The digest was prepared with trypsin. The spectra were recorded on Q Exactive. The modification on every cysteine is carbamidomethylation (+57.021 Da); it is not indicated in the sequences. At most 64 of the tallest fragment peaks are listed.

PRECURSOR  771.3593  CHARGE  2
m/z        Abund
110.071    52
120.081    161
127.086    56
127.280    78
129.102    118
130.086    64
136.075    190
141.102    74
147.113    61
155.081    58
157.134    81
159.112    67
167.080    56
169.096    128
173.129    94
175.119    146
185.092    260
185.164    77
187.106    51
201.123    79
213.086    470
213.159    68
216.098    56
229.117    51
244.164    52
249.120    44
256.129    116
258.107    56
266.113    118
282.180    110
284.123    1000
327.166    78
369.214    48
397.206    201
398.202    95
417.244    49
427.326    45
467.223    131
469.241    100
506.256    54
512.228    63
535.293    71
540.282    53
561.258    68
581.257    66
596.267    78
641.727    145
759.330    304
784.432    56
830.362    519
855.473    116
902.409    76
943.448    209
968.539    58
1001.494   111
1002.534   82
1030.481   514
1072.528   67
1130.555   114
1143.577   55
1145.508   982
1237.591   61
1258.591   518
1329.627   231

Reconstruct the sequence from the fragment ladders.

The 2+ precursor ion, m/z 771.3593, has neutral mass 1540.704 Da.

y series from the C-terminal end, starting value H2O + H+ (19.018):
y1 175.119: +156.101 = R
y3 467.223: +292.104 = possibly E + Y
y4 596.267: +129.044 = E
y5 759.330: +163.063 = Y
y6 830.362: +71.032 = A
y7 943.448: +113.086 = L/I
y8 1030.481: +87.033 = S
y9 1145.508: +115.027 = D
y10 1258.591: +113.083 = L/I
y11 1329.627: +71.036 = A
Last y ion to MH+: 212.08 = possibly D + P

b-ion ladder, read starting at the N-terminus, from a single proton (1.007):
b2 213.086: +212.079 = possibly D + P
b3 284.123: +71.037 = A
b4 397.206: +113.083 = L/I
b5 512.228: +115.022 = D

The steps fix [gap 212.079]ALDSLAYE[gap 292.104]R, where a mass stands for residues that they leave open. Mass does not tell L from I, so L stands for either.

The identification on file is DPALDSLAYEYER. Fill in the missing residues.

212.079: DP, 212.080 by calculation
292.104: YE, 292.106 by calculation
Peptide mass: 1540.705 Da (calculated).

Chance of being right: 0.99
Annotation: b3 = 284.12, y9 = 1145.51, y6 = 830.36, y10 = 1258.59, y8 = 1030.48, b2 = 213.09, y5 = 759.33, a2 = 185.09, y11 = 1329.63, y7 = 943.45, b4 = 397.21, Y immonium = 136.08, y1 = 175.12, y3 = 467.22, internal PA = 169.10, b3-H2O = 266.11, a3 = 256.13, internal PAL = 282.18, internal SL-CO = 173.13, internal SL = 201.12, y4 = 596.27, internal PA-CO = 141.10, b6-H2O = 581.26, b5 = 512.23, internal LD = 229.12, a4 = 369.21